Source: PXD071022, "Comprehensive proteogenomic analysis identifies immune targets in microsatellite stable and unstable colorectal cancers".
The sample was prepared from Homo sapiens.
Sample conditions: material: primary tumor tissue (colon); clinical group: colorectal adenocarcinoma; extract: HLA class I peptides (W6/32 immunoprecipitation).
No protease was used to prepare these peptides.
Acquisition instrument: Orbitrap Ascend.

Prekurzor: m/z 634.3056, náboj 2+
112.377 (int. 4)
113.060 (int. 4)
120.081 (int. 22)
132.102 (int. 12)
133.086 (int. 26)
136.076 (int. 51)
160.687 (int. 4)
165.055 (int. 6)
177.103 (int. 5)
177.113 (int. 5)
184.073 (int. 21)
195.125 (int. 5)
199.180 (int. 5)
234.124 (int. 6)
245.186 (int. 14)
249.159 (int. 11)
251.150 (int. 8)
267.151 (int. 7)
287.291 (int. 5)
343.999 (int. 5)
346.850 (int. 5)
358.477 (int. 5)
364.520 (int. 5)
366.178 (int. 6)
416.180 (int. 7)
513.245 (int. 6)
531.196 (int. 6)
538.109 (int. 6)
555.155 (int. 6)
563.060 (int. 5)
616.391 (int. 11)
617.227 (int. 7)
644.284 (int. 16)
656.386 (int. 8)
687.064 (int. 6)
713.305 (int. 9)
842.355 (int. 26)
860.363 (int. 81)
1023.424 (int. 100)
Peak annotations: 132.10 -> y1+; 245.19 -> y2+; 251.15 -> b2+; 366.18 -> b3+; 513.25 -> b4+; 644.28 -> b5+; 860.36 -> b7+; 1023.42 -> b8+; 713.31 -> b6-H2O+; 842.36 -> b7-H2O+; 120.08 -> immonium F; 136.08 -> immonium Y
Possible sequences:
- IHDFMSEYLI: 99%
PTMs: none; Calculated monoisotopic mass: 1266.5955 Da; Error: +0.9 ppm; Bonds covered: 7 of 9; Order not shown by the fragments: I1-H2, S6-E7